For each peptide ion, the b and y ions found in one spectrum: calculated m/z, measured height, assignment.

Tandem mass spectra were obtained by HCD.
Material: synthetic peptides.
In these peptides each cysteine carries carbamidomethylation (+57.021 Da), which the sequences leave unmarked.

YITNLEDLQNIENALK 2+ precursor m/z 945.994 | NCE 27
147.113:13 y1
260.197:12 y2
277.155:44 b2
331.234:12 y3
378.202:18 b3
445.277:24 y4
465.256:1 y8^2
492.245:24 b4
574.320:39 y5
605.329:30 b5
687.404:14 y6
700.375:6 y12^2
734.372:8 b6
757.396:2 y13^2
801.446:46 y7
807.920:17 y14^2
849.399:11 b7
864.462:1 y15^2
929.505:51 y8
962.483:7 b8
1042.589:31 y9
1090.542:4 b9
1157.616:68 y10
1204.584:4 b10
1286.659:100 y11
1317.668:5 b11
1399.743:27 y12
1446.711:2 b12
1513.786:21 y13
1614.833:35 y14
1631.791:2 b14
1727.917:2 y15

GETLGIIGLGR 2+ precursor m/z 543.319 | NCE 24
175.119:2 y1
187.071:15 b2
232.140:12 y2
288.119:33 b3
345.224:8 y3
399.763:4 y8^2
401.203:11 b4
402.246:50 y4
450.287:17 y9^2
458.225:9 b5
514.809:1 y10^2
515.330:64 y5
571.309:18 b6
628.414:18 y6
684.393:8 b7
685.436:100 y7
741.414:3 b8
798.520:20 y8
854.498:2 b9
899.567:12 y9

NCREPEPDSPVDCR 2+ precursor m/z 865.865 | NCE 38
175.119:9 y1
275.081:8 b2
335.150:100 y2
431.182:11 b3
450.177:3 y3
560.225:11 b4
646.298:7 y5
657.277:1 b5
733.330:40 y6
786.320:15 b6
848.357:2 y7
945.409:14 y8
998.400:33 b8
1085.432:5 b9
1171.505:18 y10
1281.553:2 b11
1300.547:3 y11
1396.580:17 b12

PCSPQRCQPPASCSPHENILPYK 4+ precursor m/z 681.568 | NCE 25
147.113:15 y1
258.091:33 b2
345.123:19 b3
407.229:31 y3
507.716:46 b8^2
555.801:8 y9^2
556.242:11 b9^2
570.615:36 y15^3
616.596:9 b16^3
640.287:7 b11^2
697.625:12 b18^3
722.848:9 y12^2
735.319:28 b19^3
773.014:13 b20^3
793.716:47 y20^3
806.893:25 y14^2
822.727:100 y21^3
855.419:44 y15^2
876.070:28 y22^3
1014.424:13 b8
1159.017:9 b20^2

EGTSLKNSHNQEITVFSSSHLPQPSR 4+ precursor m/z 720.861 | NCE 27
175.119:8 y1
187.071:3 b2
288.119:2 b3
292.661:4 y5^2
359.204:7 y3
417.733:8 y7^2
461.249:3 y8^2
477.736:4 b9^2
487.262:3 y4
488.235:3 b5
534.757:11 b10^2
548.281:4 y10^2
584.315:100 y5
598.786:11 b11^2
621.815:7 y11^2
663.308:14 b12^2
671.349:11 y12^2
697.399:19 y6
717.691:4 y19^3
719.850:8 b13^2
728.682:27 b20^3
755.705:4 y20^3
766.377:25 b21^3
770.374:4 b14^2
778.415:12 y14^2
798.403:7 y21^3
798.728:10 b22^3
819.908:4 b15^2
834.458:7 y7
841.414:5 b23^3
842.936:7 y15^2
865.109:7 y23^3
906.966:6 y16^2
963.987:4 y17^2
1023.990:6 b19^2